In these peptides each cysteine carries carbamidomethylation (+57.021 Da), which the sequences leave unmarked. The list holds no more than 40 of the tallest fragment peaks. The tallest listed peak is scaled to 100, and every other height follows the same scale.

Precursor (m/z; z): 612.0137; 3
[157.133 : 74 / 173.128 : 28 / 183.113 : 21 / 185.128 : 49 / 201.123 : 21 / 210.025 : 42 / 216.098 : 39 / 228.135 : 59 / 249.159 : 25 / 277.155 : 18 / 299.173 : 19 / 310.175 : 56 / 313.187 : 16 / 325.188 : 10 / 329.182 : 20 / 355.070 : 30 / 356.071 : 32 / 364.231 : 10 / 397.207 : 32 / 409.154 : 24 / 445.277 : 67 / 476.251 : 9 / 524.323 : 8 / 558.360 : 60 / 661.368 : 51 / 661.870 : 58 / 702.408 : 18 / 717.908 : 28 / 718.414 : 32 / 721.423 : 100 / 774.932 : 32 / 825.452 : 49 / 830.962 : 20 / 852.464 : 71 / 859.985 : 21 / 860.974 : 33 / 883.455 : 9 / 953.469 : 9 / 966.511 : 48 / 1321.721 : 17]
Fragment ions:
  157.133 a2
  185.128 b2
  310.175 y2
  329.182 int TNL
  397.207 y3
  661.368 y11 2+
  661.870 y11 2+ 13C
  717.908 y12 2+
  718.414 y12 2+ 13C
  774.932 y13 2+
  825.452 y14 2+
  852.464 y15-NH3 2+
  860.974 y15 2+
  953.469 y8
  1321.721 y11
Best match: LATNLVIRVPSCLSYK
Match probability: 50%
Also possible: LATNLVLRVPSCLSYK, 50%
Observed mass: 1833.019 Da

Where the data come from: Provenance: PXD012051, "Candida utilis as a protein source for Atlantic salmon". Origin (species): Salmo salar. Sample conditions: material: blood plasma. Proteolytic enzyme: trypsin. Acquisition instrument: Q Exactive.